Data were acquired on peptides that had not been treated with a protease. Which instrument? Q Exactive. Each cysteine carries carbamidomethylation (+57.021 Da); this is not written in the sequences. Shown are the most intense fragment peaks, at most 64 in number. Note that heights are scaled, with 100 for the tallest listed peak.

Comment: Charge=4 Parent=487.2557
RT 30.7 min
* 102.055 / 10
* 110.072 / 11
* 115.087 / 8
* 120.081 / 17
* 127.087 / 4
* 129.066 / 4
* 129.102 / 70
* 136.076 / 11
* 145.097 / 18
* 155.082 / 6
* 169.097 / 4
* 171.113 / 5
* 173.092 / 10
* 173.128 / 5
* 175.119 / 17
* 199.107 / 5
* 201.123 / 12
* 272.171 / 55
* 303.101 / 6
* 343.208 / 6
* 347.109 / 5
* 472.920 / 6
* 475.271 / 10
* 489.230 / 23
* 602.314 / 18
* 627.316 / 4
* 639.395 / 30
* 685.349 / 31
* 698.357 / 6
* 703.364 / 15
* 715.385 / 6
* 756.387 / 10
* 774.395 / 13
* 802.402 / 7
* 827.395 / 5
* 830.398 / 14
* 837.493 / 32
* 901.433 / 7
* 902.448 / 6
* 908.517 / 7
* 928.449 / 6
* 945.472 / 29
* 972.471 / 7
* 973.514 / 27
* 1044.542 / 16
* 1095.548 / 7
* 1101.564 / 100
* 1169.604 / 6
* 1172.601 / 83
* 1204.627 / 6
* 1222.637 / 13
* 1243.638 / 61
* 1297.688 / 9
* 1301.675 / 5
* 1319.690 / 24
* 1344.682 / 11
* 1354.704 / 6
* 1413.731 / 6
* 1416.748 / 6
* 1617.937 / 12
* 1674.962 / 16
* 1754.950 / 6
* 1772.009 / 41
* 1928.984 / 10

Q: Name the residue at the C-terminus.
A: Residue: arginine (R).

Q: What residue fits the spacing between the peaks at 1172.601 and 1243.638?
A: The two peaks differ by 71.037; this matches alanine (A), residue mass 71.037.

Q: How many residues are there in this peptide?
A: Number of residues: 19.

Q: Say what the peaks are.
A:
175.119  y1 +R
272.171  y2 +P
715.385  y6
945.472  y8 +TE
1044.542  y9 +V
1101.564  y10 +G
1172.601  y11 +A
1243.638  y12 +A
1344.682  y13 +T
489.230  b5
602.314  b6 +I
703.364  b7 +T
774.395  b8 +A
627.316  y5-NH3
698.357  y6-NH3
827.395  y7-NH3
928.449  y8-NH3
199.107  b2-NH3
685.349  b7-H2O
756.387  b8-H2O
129.066  AG internal
145.097  TA-CO internal
155.082  TA-H2O internal
173.092  TA internal
173.128  VT-CO internal
201.123  VT internal
102.055  immonium E

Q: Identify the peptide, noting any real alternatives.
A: KSTGDITAAGVTEASREPR 0.99

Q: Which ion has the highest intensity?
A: The ion observed at m/z 1101.564 is y10. It represents the last 10 residues (GVTEASREPR), charge 1+.

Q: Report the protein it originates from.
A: Tight junction protein 2 (Tjp2, Q9Z0U1), residues 440 to 458.

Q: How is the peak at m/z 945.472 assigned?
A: m/z 945.472, ion y8, the last 8 residues (TEASREPR), charge 1+.